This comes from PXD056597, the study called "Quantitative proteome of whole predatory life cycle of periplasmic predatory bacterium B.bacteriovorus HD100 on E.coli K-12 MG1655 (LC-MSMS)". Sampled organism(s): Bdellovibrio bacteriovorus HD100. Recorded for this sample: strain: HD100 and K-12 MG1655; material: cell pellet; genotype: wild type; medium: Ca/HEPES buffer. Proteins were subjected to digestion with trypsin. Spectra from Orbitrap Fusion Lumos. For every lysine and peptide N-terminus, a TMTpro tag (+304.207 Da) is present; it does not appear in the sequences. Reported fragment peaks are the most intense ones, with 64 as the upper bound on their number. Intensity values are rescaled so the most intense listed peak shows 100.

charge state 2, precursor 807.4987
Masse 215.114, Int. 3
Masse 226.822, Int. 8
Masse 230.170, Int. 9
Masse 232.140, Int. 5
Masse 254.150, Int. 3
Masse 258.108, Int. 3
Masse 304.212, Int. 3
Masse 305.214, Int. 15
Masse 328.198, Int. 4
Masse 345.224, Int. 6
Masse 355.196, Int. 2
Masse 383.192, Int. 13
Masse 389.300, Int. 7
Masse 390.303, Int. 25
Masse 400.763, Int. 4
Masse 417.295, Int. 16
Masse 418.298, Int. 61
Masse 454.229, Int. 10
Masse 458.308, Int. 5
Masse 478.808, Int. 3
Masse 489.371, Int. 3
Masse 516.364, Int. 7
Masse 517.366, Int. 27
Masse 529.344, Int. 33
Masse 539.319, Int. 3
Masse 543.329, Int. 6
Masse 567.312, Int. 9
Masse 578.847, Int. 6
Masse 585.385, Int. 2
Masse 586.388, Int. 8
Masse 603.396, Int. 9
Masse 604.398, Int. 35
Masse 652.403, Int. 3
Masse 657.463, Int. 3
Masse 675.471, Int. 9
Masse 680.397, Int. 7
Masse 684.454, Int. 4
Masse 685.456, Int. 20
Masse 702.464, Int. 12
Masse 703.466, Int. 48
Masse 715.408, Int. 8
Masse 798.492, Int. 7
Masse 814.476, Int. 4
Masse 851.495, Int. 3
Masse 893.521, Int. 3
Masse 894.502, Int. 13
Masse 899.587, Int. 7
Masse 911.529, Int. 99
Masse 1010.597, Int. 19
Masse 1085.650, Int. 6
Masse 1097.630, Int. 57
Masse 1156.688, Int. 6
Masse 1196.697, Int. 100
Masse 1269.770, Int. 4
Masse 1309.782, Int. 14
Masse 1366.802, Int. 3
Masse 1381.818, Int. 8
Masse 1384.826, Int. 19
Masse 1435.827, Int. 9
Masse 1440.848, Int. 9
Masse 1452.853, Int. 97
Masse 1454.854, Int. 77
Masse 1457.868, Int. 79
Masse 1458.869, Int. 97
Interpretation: IVSVPVGEALLGR 0.99
Mods: only the fixed ones | Calculated mass: 1612.9837 Da | Error: -0.5 ppm | Share of listed intensity explained: 56% | Bonds covered: 10 of 12 | Protein match: ATP synthase subunit alpha (atpA, Q6MGM5) | Position in protein: 96-108 | Order taken from the database: G7-E8, G12-R13
Explained peaks:
Masse 215.114, Int. 3 "y2-NH3"
Masse 226.822, Int. 8 "n/a"
Masse 230.170, Int. 9 "n/a"
Masse 232.140, Int. 5 "y2"
Masse 254.150, Int. 3 "internal PVG"
Masse 258.108, Int. 3 "internal GEA"
Masse 304.212, Int. 3 "n/a"
Masse 305.214, Int. 15 "intact tag"
Masse 328.198, Int. 4 "y3-NH3"
Masse 345.224, Int. 6 "y3"
Masse 355.196, Int. 2 "n/a"
Masse 383.192, Int. 13 "internal PVGE"
Masse 389.300, Int. 7 "n/a"
Masse 390.303, Int. 25 "a1"
Masse 400.763, Int. 4 "n/a"
Masse 417.295, Int. 16 "n/a"
Masse 418.298, Int. 61 "b1"
Masse 454.229, Int. 10 "internal PVGEA"
Masse 458.308, Int. 5 "y4"
Masse 478.808, Int. 3 "n/a"
Masse 489.371, Int. 3 "a2"
Masse 516.364, Int. 7 "n/a"
Masse 517.366, Int. 27 "b2"
Masse 529.344, Int. 33 "y5"
Masse 539.319, Int. 3 "n/a"
Masse 543.329, Int. 6 "n/a"
Masse 567.312, Int. 9 "internal PVGEAL"
Masse 578.847, Int. 6 "n/a"
Masse 585.385, Int. 2 "n/a"
Masse 586.388, Int. 8 "b3-H2O"
Masse 603.396, Int. 9 "n/a"
Masse 604.398, Int. 35 "b3"
Masse 652.403, Int. 3 "n/a"
Masse 657.463, Int. 3 "n/a"
Masse 675.471, Int. 9 "a4"
Masse 680.397, Int. 7 "n/a"
Masse 684.454, Int. 4 "n/a"
Masse 685.456, Int. 20 "b4-H2O"
Masse 702.464, Int. 12 "n/a"
Masse 703.466, Int. 48 "b4"
Masse 715.408, Int. 8 "y7"
Masse 798.492, Int. 7 "precursor-H2O++"
Masse 814.476, Int. 4 "y8"
Masse 851.495, Int. 3 "n/a"
Masse 893.521, Int. 3 "y9-H2O"
Masse 894.502, Int. 13 "y9-NH3"
Masse 899.587, Int. 7 "b6"
Masse 911.529, Int. 99 "y9"
Masse 1010.597, Int. 19 "y10"
Masse 1085.650, Int. 6 "b8"
Masse 1097.630, Int. 57 "y11"
Masse 1156.688, Int. 6 "b9"
Masse 1196.697, Int. 100 "y12"
Masse 1269.770, Int. 4 "b10"
Masse 1309.782, Int. 14 "n/a"
Masse 1366.802, Int. 3 "n/a"
Masse 1381.818, Int. 8 "n/a"
Masse 1384.826, Int. 19 "n/a"
Masse 1435.827, Int. 9 "n/a"
Masse 1440.848, Int. 9 "n/a"
Masse 1452.853, Int. 97 "n/a"
Masse 1454.854, Int. 77 "n/a"
Masse 1457.868, Int. 79 "n/a"
Masse 1458.869, Int. 97 "n/a"